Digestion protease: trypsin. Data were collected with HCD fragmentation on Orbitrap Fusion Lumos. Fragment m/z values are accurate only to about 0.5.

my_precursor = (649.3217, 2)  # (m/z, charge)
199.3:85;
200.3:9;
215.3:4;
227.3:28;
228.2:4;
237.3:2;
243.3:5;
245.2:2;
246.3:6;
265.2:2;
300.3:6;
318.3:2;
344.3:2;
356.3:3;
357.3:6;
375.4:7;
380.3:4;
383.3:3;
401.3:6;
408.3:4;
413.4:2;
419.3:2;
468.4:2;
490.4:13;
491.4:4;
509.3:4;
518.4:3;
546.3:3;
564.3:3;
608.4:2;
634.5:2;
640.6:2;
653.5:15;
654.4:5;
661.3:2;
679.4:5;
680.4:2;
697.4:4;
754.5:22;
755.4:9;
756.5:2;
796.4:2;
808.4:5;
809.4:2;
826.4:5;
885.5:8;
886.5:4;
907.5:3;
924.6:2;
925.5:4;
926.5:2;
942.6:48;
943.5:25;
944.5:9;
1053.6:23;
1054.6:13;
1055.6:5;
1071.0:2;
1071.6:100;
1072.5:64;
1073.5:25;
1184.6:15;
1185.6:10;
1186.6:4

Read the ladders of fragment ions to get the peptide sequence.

A precursor at m/z 649.3217 with charge 2+ means a neutral mass of 1296.629 Da.

y ladder from the C-terminus, baseline water + proton = 19.018:
y2 246.3: +227.3 = possibly A + R, or K/Q + V, or L/I + N
y3 375.4: +129.1 = E
y4 490.4: +115.0 = D
y5 653.5: +163.1 = Y
y6 754.5: +101.0 = T
y7 885.5: +131.0 = M
y8 942.6: +57.1 = G
y9 1071.6: +129.0 = E
y10 1184.6: +113.0 = L/I
Beyond the last y ion, up to the whole peptide (MH+): 113.0 = L/I

b-ion series, N-terminus onward, starting at 1.007 (a proton):
b2 227.3: +226.3 = possibly E + P, or L/I + L/I
b3 356.3: +129.0 = E
b4 413.4: +57.1 = G
b? 808.4: +395.0 = residues not identified by this step

The steps fix LLEGMTYDE[227.3], where a mass stands for residues that they leave open. L = Leu or Ile.

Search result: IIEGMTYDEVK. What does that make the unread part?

VK weighs 227.163, for the gap of 227.3.
The peptide's calculated mass is 1296.627 Da.

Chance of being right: 0.99
Peak assignments: 246.3 y(2), 375.4 y(3), 490.4 y(4), 653.5 y(5), 754.5 y(6), 885.5 y(7), 942.6 y(8), 1071.6 y(9), 1184.6 y(10), 227.3 b(2), 356.3 b(3), 413.4 b(4), 808.4 b(7), 357.3 y(3)-H2O, 924.6 y(8)-H2O, 925.5 y(8)-NH3, 1053.6 y(9)-H2O, 199.3 a(2), 491.4 y(4) M+1, 654.4 y(5) M+1, 755.4 y(6) M+1, 809.4 b(7) M+1, 886.5 y(7) M+1, 926.5 y(8)-NH3 M+1, 943.5 y(8) M+1, 1072.5 y(9) M+1, 1185.6 y(10) M+1